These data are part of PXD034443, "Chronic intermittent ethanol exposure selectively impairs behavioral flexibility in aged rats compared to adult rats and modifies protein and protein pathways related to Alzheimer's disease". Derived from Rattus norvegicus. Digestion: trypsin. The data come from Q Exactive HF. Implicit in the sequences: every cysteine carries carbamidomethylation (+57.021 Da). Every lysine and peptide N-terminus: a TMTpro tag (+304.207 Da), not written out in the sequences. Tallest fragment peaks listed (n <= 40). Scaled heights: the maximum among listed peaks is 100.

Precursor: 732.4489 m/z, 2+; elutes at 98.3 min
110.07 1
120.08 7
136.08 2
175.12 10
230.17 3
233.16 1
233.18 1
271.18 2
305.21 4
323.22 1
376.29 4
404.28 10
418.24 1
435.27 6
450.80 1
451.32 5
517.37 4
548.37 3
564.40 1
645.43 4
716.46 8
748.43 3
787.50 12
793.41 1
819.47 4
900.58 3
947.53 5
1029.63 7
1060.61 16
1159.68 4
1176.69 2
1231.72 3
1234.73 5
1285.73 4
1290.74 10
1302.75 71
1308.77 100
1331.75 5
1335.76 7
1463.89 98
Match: VLQAALEFIR
Reliability: near certain, 99%
Modifications: only the fixed ones | Formula: C62[13C]7H115N15[15N]2O17 | Theoretical neutral mass: 1462.8832 Da | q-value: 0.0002 | Stretches of unproven order: none
Fragment annotation: 175.12 y1, 435.27 y3, 748.43 y6, 819.47 y7, 947.53 y8, 1060.61 y9, 404.28 b1, 517.37 b2, 645.43 b3, 716.46 b4, 787.50 b5, 900.58 b6, 1029.63 b7, 1176.69 b8, 271.18 y2-NH3, 418.24 y3-NH3, 376.29 a1, 1463.89 precursor, 120.08 imm. F, 305.21 cleaved tag